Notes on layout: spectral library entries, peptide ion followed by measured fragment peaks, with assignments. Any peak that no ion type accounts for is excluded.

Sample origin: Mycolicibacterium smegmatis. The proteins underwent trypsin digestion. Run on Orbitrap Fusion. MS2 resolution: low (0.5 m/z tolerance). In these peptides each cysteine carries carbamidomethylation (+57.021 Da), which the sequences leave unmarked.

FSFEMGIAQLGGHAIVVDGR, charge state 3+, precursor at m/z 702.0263
(120.22, 50) immonium F
(175.10, 29) y1
(207.11, 56) a2
(215.09, 18) y2-NH3
(217.16, 18) b2-H2O
(232.14, 100) y2
(235.08, 41) b2
(273.07, 21) y5^2
(330.18, 32) y3-NH3 or y6^2
(347.22, 18) y3
(364.10, 28) b3-H2O
(446.33, 49) y4
(545.34, 46) y5
(547.32, 33) y11^2
(602.45, 18) y12-H2O^2
(647.00, 42) y13^2
(658.38, 22) y6
(729.36, 32) y7
(731.85, 24) y15^2
(797.85, 34) y16^2
(830.34, 33) b16^2
(923.56, 17) y9
(980.53, 63) y10
(981.61, 21) y10 iso1
(1093.64, 24) y11
(1292.62, 18) y13
P(correct): 0.99

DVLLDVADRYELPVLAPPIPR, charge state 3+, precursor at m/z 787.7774
(175.14, 38) y1
(187.13, 25) a2
(197.15, 23) b2-H2O
(215.03, 27) b2
(290.19, 20) y5^2
(328.16, 22) b3
(482.27, 18) y4
(561.32, 100) y5-H2O
(562.29, 41) y5-H2O iso1
(579.37, 71) y5
(580.48, 16) y5 iso1
(650.45, 28) y6
(763.54, 34) y7
(764.48, 19) y7 iso1
(854.21, 16) y15^2
(959.70, 34) y9
(960.87, 25) y9 iso1
(1017.82, 21) y18^2
(1289.72, 21) b11
P(correct): 0.99